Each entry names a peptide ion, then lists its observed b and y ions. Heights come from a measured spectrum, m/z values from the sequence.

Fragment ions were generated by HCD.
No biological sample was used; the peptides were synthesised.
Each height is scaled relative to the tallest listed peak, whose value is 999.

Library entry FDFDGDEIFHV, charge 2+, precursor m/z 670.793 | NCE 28
118.086	51	y1
255.145	445	y2
263.103	999	b2
402.214	336	y3
410.171	91	b3
539.746	175	y9^2
644.340	216	y5
759.367	88	y6
816.389	683	y7
931.416	719	y8
1078.484	760	y9
1193.511	417	y10

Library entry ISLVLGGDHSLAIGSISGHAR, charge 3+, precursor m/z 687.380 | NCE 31
175.119	691	y1
201.123	725	b2
264.138	132	y5^2
314.207	287	b3
413.276	260	b4
440.236	219	y4
527.268	554	y5
653.355	327	y13^2
727.385	162	y7
767.890	863	y16^2
784.406	880	y8
824.432	999	y17^2
873.966	500	y18^2
897.490	447	y9
930.508	434	y19^2
943.510	159	b20^2
968.527	313	y10
974.024	335	y20^2
1081.611	191	y11
1168.643	317	y12

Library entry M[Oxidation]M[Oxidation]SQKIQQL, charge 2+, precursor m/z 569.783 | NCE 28
132.102	131	y1
260.160	687	y2
295.078	716	b2
376.177	41	b6^2
382.110	133	b3
388.219	230	y3
440.207	354	b7^2
501.303	74	y4
504.236	765	b8^2
510.169	299	b4
629.398	259	y5
638.264	221	b5
751.348	614	b6
757.457	172	y6
844.489	901	y7
879.406	999	b7
991.524	123	y8
1007.465	64	b8

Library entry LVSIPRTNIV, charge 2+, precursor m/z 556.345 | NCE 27
118.086	25	y1
213.160	382	b2
231.170	13	y2
300.192	151	b3
345.213	1	y3
350.211	21	y6^2
406.753	5	y7^2
413.276	15	b4
441.264	30	b8^2
446.261	2	y4
450.269	3	y8^2
497.806	15	b9^2
499.803	9	y9^2
602.362	10	y5
666.430	3	b6
699.415	654	y6
767.477	3	b7
812.499	64	y7
881.520	87	b8
899.531	999	y8
994.604	37	b9
998.599	39	y9

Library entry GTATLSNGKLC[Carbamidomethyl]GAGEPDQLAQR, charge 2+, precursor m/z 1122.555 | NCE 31
175.119	253	y1
331.161	176	b4
374.215	262	y3
615.357	671	y5
800.399	119	y15^2
827.437	999	y7
857.420	225	y16^2
900.937	498	y17^2
943.521	374	b10
957.479	190	y18^2
1008.002	180	y19^2
1013.501	551	y9
1084.538	128	y10
1103.551	202	b11
1141.560	451	y11
1288.631	162	b14
1301.590	866	y12
1414.674	911	y13
1417.674	218	b15
1542.769	118	y14
1599.791	201	y15
1629.754	128	b17
1713.834	168	y16
1800.866	345	y17